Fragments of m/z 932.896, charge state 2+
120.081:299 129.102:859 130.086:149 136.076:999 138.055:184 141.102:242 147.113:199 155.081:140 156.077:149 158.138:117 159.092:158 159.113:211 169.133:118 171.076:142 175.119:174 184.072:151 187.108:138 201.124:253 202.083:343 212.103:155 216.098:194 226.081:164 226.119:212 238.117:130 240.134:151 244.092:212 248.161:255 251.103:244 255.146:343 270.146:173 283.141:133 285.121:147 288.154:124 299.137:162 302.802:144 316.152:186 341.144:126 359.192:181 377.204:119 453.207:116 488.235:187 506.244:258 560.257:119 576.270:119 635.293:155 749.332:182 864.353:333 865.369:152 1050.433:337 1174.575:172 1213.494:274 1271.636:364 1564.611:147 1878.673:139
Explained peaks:
ion	m/z
y1 +K	147.113
y2 +T	248.161
y3 +E	377.204
y4 +E	506.244
y5 +E	635.293
y6 +N	749.332
y7 +D	864.353
y8 +W	1050.433
y9 +Y	1213.494
b3 +GGS	202.083
y1-H2O	129.102
y1-NH3	130.086
y3-H2O	359.192
y4-H2O	488.235
b3-H2O	184.072
b4-H2O	283.141
int(SVT-H2O)	270.146
int(SVT)	288.154
Imm-Y	136.076
Imm-W	159.092
Best candidate: GGSVTSYYWDNEEETK
Match probability: 0.99
Explained intensity: 48%
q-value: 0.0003
Order not fixed by the main ion series: G1-S3, V4-Y7

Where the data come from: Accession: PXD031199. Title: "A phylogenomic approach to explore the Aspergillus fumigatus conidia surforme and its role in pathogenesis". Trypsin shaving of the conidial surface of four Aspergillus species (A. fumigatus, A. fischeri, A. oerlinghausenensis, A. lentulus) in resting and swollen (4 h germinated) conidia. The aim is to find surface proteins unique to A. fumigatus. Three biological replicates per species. Digestion: trypsin. Recorded on Q Exactive HF.